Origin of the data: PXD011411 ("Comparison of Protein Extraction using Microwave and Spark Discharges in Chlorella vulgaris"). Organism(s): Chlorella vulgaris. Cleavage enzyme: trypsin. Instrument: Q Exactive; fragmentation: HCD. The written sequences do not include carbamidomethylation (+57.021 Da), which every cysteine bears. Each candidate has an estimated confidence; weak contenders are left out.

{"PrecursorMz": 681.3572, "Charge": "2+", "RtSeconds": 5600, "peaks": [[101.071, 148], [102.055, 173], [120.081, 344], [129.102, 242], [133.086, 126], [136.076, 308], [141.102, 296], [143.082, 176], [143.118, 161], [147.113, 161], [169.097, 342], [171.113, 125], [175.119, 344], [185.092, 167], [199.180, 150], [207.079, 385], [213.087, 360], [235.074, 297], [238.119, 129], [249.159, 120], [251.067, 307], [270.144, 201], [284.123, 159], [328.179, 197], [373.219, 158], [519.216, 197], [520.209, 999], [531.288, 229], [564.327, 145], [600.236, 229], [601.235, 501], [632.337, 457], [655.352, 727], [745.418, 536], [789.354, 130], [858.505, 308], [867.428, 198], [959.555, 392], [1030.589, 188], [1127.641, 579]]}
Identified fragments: 175.119 is y1 +R, 531.288 is y4 +ELN, 632.337 is y5 +T, 745.418 is y6 +L, 858.505 is y7 +L, 959.555 is y8 +T, 1030.589 is y9 +A, 1127.641 is y10 +P, 564.327 is y10 2+, 235.074 is b2 +M(+15.99)S, 207.079 is a2, 270.144 is PAT internal, 102.055 is Imm-E
Likeliest peptide: M(+15.99)SPATLLTELNR 99%
Formula: C57H100N16O20S
Error: -1.6 ppm
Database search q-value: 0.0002
Taxon: Chlorella vulgaris
Order taken from the database: M1-S2, E9-N11